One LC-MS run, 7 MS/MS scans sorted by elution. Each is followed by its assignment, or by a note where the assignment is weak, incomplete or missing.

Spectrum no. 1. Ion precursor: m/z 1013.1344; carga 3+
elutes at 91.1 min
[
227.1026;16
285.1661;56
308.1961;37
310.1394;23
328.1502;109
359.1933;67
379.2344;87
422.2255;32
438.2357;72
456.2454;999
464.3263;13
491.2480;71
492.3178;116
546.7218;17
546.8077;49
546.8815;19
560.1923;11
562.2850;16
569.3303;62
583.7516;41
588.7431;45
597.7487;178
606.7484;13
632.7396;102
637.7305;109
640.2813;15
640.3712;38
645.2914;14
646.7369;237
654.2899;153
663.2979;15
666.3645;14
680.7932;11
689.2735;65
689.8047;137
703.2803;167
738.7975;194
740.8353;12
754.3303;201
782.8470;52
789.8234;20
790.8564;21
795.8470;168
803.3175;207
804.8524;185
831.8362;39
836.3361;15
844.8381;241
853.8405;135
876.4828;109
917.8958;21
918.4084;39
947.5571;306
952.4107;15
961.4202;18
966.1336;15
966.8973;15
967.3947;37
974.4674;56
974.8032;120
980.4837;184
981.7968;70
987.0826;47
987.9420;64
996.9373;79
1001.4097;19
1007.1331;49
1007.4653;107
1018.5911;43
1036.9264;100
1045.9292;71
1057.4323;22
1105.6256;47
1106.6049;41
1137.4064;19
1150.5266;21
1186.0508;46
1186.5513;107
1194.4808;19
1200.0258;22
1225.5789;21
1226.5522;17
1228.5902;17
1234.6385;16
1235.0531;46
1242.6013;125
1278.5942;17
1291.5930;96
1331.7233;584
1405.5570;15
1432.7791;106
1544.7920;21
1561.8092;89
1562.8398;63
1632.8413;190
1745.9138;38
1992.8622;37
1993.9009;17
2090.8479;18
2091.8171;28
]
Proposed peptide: RQHS[+79.9663]AC[+45.9877]ASTSHIAETPESAPPIALPPDK
Confidence: moderate
Other contenders: RQHSAC[+45.9877]AS[+79.9663]TSHIAETPESAPPIALPPDK (very low); RQHSAC[+45.9877]ASTS[+79.9663]HIAETPESAPPIALPPDK (very low)
Peak labels (top candidate):
int PE	227.1026
b2	285.1661
int PPI	308.1961
int PPD	310.1394
int ETP	328.1502
y3	359.1933
int APPI	379.2344
b3	422.2255
y4-H2O	438.2357
y4	456.2454
b4-H3PO4	491.2480
int PPIAL	492.3178
b5-H3PO4	562.2850
y5	569.3303
b11-H3PO4++	597.7487
b11-H2O++	637.7305
y6	640.3712
b11++	646.7369
b12-H3PO4++	654.2899
y13++	666.3645
b13-H3PO4++	689.8047
b12++	703.2803
b13++	738.7975
b14-H3PO4++	754.3303
b14++	803.3175
b15-H3PO4++	804.8524
b15-H2O++	844.8381
b15++	853.8405
b17-H3PO4++	917.8958
y9	947.5571
b18-H3PO4++	961.4202
b17++	966.8973
p-H3PO4+++	980.4837
b19-H3PO4++	996.9373
b18-H2O++	1001.4097
p-H2O+++	1007.1331
p-NH3+++	1007.4653
y10	1018.5911
b19-H2O++	1036.9264
b19++	1045.9292
b10-H3PO4	1057.4323
y11	1105.6256
b10-H2O	1137.4064
b22-H3PO4++	1150.5266
b23-H3PO4++	1186.0508
b23-H3PO4++ iso1	1186.5513
b11-H3PO4	1194.4808
b23++	1235.0531
b24-H3PO4++	1242.6013
b24++	1291.5930
y13	1331.7233
b12	1405.5570
y14	1432.7791
y15-NH3	1544.7920
y15	1561.8092
y16	1632.8413
y17	1745.9138
b19-H3PO4	1992.8622
b19	2090.8479

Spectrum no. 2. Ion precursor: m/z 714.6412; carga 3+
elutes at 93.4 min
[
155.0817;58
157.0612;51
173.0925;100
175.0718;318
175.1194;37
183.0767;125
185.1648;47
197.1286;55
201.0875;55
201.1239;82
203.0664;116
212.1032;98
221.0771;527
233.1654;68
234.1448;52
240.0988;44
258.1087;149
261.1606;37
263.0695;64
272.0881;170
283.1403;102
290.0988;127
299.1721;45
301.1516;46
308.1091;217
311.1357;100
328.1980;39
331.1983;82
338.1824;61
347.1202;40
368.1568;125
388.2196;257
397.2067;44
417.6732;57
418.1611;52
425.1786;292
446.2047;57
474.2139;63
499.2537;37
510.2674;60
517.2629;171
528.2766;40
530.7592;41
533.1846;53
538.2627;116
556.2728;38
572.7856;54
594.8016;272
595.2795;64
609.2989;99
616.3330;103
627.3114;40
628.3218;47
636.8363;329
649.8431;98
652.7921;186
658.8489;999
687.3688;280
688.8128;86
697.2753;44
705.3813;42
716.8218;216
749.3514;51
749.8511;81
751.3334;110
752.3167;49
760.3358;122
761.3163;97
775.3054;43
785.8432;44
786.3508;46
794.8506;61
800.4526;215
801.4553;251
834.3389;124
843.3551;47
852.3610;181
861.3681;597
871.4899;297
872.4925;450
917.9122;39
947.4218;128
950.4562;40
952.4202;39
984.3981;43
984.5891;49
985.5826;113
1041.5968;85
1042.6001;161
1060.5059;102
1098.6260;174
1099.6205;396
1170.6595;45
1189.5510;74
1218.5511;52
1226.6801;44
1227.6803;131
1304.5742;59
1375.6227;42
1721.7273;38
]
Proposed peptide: LSHEDDHILEDAGSSDISSD
Confidence: very high
Mods: none
Calculated mass: 2140.9033 Da
Peak labels:
b2	201.1239
y2-H2O	203.0664
y2	221.0771
y3-H2O	290.0988
y3	308.1091
b3	338.1824
int GSSD	347.1202
b7++	417.6732
b8++	474.2139
b9++	530.7592
b10++	595.2795
b11++	652.7921
b6	697.2753
b13++	716.8218
b14-H2O++	751.3334
b14++	760.3358
b15-H2O++	794.8506
b7	834.3389
b16-H2O++	852.3610
b16++	861.3681
b17++	917.9122
b8	947.4218
b18-H2O++	952.4202
b9	1060.5059
b10	1189.5510
b11	1304.5742
b12	1375.6227
b16	1721.7273

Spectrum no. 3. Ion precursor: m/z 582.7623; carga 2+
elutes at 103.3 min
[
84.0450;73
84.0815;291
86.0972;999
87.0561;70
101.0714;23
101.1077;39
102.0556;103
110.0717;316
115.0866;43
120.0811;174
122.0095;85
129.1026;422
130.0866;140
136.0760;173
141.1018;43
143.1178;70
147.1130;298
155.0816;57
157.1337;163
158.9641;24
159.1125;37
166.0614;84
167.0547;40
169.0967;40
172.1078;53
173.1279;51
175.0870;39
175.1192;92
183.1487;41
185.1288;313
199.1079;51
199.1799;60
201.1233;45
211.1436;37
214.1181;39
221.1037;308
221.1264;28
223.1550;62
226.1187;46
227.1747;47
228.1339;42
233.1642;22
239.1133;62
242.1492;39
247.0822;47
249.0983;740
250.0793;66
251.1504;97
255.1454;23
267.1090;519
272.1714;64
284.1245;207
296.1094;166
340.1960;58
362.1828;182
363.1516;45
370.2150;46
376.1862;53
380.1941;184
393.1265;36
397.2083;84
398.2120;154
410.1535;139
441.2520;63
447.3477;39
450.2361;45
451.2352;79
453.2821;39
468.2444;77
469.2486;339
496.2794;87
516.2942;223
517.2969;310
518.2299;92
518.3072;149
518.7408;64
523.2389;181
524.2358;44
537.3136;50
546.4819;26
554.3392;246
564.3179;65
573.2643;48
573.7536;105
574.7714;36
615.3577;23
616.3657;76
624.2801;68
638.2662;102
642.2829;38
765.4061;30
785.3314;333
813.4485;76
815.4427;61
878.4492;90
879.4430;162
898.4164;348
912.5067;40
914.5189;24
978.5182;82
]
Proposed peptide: Q[+0.9840]HLFDLNC[+45.9877]K
Confidence: very high
Mods: deamidation on Q1 and methylthio (MMTS) blocking on C8
Calculated mass: 1163.5104 Da
Peak labels:
imm(K-NH3)	84.0815
imm(L/I)	86.0972
imm(N)	87.0561
imm(K)	101.1077
a1	102.0556
imm(H)	110.0717
imm(F)	120.0811
y1-H2O	129.1026
y1-NH3	130.0866
y1	147.1130
int HL-CO	223.1550
int LN	228.1339
a2	239.1133
b2-H2O	249.0983
b2-NH3	250.0793
int HL	251.1504
b2	267.1090
y2	296.1094
b3-H2O	362.1828
int LFD	376.1862
b3	380.1941
y3-NH3	393.1265
y3	410.1535
y4	523.2389
p-H2O++	573.7536
b5-H2O	624.2801
y5	638.2662
b5	642.2829
y6	785.3314
y7	898.4164

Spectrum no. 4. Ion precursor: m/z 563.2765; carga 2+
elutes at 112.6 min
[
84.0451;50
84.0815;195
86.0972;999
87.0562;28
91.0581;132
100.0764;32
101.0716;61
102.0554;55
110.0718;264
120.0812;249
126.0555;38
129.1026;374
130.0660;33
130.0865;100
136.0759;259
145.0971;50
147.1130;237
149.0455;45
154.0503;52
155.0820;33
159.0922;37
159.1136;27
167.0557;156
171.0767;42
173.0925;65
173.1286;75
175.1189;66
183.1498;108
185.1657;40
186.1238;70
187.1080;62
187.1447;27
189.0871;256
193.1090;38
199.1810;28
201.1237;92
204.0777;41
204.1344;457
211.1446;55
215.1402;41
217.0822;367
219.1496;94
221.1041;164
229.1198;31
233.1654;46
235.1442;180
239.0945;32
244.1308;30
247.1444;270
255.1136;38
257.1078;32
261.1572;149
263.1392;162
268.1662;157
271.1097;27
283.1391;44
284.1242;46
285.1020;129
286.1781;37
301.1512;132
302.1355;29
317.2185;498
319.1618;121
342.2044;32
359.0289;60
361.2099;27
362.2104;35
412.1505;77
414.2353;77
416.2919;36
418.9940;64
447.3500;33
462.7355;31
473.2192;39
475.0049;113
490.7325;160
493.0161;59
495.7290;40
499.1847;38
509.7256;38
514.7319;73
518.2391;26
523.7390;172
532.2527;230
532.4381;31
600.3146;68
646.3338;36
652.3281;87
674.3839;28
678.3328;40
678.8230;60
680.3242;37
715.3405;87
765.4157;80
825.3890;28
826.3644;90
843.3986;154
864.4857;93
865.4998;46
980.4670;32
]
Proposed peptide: ATILDLSC[+47.9847]NK
Confidence: moderate
Peak labels:
imm(K-NH3)	84.0815
imm(L/I)	86.0972
imm(N)	87.0562
y1-H2O	129.1026
y1-NH3	130.0865
a2	145.0971
y1	147.1130
b2-H2O	155.0820
b2	173.0925
y2-NH3	244.1308
y2	261.1572
b3-H2O	268.1662
b3	286.1781
y3	412.1505
y4	499.1847

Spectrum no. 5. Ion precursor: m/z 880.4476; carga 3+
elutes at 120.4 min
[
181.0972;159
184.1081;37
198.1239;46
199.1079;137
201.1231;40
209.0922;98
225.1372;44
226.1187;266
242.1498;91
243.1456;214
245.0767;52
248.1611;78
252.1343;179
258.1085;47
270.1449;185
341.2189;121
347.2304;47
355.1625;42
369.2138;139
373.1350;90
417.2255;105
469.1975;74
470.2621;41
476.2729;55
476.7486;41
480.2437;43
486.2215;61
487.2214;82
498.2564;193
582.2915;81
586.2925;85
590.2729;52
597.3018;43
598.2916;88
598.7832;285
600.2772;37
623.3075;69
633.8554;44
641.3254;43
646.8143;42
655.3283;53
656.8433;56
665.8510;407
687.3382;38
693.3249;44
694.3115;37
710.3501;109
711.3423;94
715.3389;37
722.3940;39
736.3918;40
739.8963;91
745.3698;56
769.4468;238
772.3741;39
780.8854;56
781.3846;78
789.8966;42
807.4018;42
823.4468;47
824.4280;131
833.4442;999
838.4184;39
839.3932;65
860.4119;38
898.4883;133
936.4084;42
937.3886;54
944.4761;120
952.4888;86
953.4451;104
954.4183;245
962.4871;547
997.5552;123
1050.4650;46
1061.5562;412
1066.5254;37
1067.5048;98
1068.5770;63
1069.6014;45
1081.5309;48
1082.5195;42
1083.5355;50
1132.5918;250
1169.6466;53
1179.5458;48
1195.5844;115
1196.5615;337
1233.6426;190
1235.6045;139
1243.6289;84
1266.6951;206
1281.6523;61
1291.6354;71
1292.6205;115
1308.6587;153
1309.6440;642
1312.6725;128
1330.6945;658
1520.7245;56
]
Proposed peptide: NKPQQ[+0.9840]NLQEDLPTAVEPLM[+15.9949]EVTK
Confidence: low
Other contenders: NKPQ[+0.9840]QNLQEDLPTAVEPLM[+15.9949]EVTK (low); NKPQQN[+0.9840]LQEDLPTAVEPLM[+15.9949]EVTK (very low)
Peak labels (top candidate):
int PT-H2O	181.0972
int PT	199.1079
int VT	201.1231
b2-H2O	225.1372
b2-NH3	226.1187
int LQ	242.1498
b2	243.1456
int ED	245.0767
y2	248.1611
int PTA-H2O	252.1343
int QQ[+0.9840]	258.1085
int PTA	270.1449
y3	347.2304
int PQQ[+0.9840]	355.1625
int PTAV	369.2138
int QED	373.1350
y7++	417.2255
y4	476.2729
b8++	476.7486
int LQED	486.2215
int EPLM[+15.9949]	487.2214
int PTAVE	498.2564
int PQQ[+0.9840]NL	582.2915
int PLM[+15.9949]EV	586.2925
b10-NH3++	590.2729
b5	597.3018
b10++	598.7832
y5	623.3075
y12-CH4SO++	633.8554
b11-NH3++	646.8143
b11++	655.3283
y12-H2O++	656.8433
y12++	665.8510
int PLM[+15.9949]EVT	687.3382
b6-H2O	693.3249
b6-NH3	694.3115
int PQQ[+0.9840]NLQ	710.3501
b6	711.3423
y13++	722.3940
y6	736.3918
b13-H2O++	745.3698
y7-CH4SO	769.4468
b14-H2O++	780.8854
b14-NH3++	781.3846
b14++	789.8966
b7-NH3	807.4018
b7	824.4280
y7	833.4442
y8-CH4SO	898.4883
y8-H2O	944.4761
b8	952.4888
y8	962.4871
y9-CH4SO	997.5552
y9	1061.5562
b9	1081.5309
y10	1132.5918
y11-CH4SO	1169.6466
b10	1196.5615
y11	1233.6426
y12-CH4SO	1266.6951
a11	1281.6523
b11-H2O	1291.6354
b11-NH3	1292.6205
b11	1309.6440
y12-H2O	1312.6725
y12	1330.6945

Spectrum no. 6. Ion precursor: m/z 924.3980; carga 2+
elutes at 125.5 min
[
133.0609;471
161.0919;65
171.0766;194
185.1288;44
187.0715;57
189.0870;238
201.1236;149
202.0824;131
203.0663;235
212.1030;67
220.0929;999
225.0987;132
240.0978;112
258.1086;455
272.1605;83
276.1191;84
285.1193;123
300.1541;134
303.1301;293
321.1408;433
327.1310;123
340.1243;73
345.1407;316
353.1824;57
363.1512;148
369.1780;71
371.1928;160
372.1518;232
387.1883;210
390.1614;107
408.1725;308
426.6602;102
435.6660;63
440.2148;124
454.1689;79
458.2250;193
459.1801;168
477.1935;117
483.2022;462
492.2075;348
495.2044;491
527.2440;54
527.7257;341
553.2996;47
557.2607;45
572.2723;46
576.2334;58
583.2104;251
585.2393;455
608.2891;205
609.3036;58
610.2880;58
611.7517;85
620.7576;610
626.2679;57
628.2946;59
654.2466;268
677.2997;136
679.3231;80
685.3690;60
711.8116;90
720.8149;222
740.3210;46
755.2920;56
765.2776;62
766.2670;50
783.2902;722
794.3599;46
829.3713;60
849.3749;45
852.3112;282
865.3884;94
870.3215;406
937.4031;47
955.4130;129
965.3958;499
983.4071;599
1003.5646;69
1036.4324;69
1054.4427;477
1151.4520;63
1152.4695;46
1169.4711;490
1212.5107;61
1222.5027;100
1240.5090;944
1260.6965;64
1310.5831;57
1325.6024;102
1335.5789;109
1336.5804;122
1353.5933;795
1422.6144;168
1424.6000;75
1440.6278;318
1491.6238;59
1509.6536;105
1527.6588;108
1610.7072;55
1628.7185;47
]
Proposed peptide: HSDNEAESIADALSSTSN
Confidence: very high
Mods: none
Calculated mass: 1846.7817 Da
Peak labels:
y1	133.0609
int ST-CO	161.0919
int ST-H2O	171.0766
int IA	185.1288
int AD	187.0715
int ST	189.0870
int SI	201.1236
y2-H2O	202.0824
y2-NH3	203.0663
y2	220.0929
b2	225.0987
int ADA	258.1086
int SIA	272.1605
int SST	276.1191
int IAD	300.1541
y3-H2O	303.1301
y3	321.1408
b3	340.1243
int SSTS	363.1512
int IADA	371.1928
int SIAD	387.1883
y4-H2O	390.1614
y4	408.1725
b4	454.1689
y5-H2O	477.1935
b9-H2O++	483.2022
b9++	492.2075
y5	495.2044
b10++	527.7257
b11-H2O++	576.2334
b5	583.2104
b11++	585.2393
y6	608.2891
b12-H2O++	611.7517
b12++	620.7576
b6	654.2466
b13++	677.2997
y7	679.3231
b14-H2O++	711.8116
b14++	720.8149
a7	755.2920
b7-H2O	765.2776
b7-NH3	766.2670
b7	783.2902
y8	794.3599
b8-H2O	852.3112
y9	865.3884
b8	870.3215
a9	955.4130
b9-H2O	965.3958
b9	983.4071
b10-H2O	1036.4324
b10	1054.4427
b11-H2O	1151.4520
b11	1169.4711
a12	1212.5107
b12-H2O	1222.5027
b12	1240.5090
a13	1325.6024
b13-H2O	1335.5789
b13-H2O iso1	1336.5804
b13	1353.5933
b14-H2O	1422.6144
b14	1440.6278
b15-H2O	1509.6536
b15	1527.6588
b16-H2O	1610.7072
b16	1628.7185

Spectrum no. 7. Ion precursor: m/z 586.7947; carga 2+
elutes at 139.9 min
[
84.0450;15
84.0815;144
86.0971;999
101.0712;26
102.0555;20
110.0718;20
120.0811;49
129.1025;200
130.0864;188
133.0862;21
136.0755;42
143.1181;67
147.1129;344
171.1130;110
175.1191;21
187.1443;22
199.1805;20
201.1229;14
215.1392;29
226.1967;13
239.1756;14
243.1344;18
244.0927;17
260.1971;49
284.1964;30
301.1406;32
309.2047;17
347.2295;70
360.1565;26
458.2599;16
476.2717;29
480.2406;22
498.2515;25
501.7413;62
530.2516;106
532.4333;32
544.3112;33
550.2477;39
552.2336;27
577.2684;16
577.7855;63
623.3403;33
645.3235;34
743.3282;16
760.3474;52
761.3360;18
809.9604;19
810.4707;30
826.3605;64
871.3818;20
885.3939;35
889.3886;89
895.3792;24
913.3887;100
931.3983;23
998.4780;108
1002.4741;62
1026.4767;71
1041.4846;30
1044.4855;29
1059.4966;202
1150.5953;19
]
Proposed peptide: LGLEDFESLK + a sodium ion in place of a proton (+21.982 Da) (site open)
Confidence: high
Peak labels:
imm(E-H2O)	84.0450
imm(K-NH3)	84.0815
imm(L/I)	86.0971
imm(E)	102.0555
imm(F)	120.0811
y1-H2O	129.1025
y1-NH3	130.0864
a2	143.1181
y1	147.1129
b2	171.1130
int SL	201.1229
y2	260.1971
b3	284.1964
y3	347.2295
y4-H2O	458.2599
y4	476.2717
y8++	501.7413
y9++	530.2516
b5	550.2477
p-H2O++	577.7855
y5	623.3403
b7	826.3605
y7-H2O	871.3818
a8	885.3939
y7	889.3886
b8-H2O	895.3792
b8	913.3887
a9	998.4780
y8	1002.4741
b9	1026.4767
y9-H2O	1041.4846
y9	1059.4966

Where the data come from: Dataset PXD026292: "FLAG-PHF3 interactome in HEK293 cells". The sample derives from Homo sapiens. The study identifies PHF3 as a reader of the phosphorylated RNA polymerase II C-terminal domain and a regulator of transcription and mRNA stability. This dataset maps the PHF3 interactome: FLAG-tagged PHF3 was transiently expressed in HEK293T cells and immunoprecipitated with anti-FLAG beads, with empty-vector immunoprecipitations as controls, across several independent experiments. Experimental condition: strain: HEK293T; material: cells (anti-FLAG immunoprecipitate); time: 48 h after transfection. The digest was prepared with trypsin. Spectra were acquired by HCD fragmentation; the instrument was Q Exactive.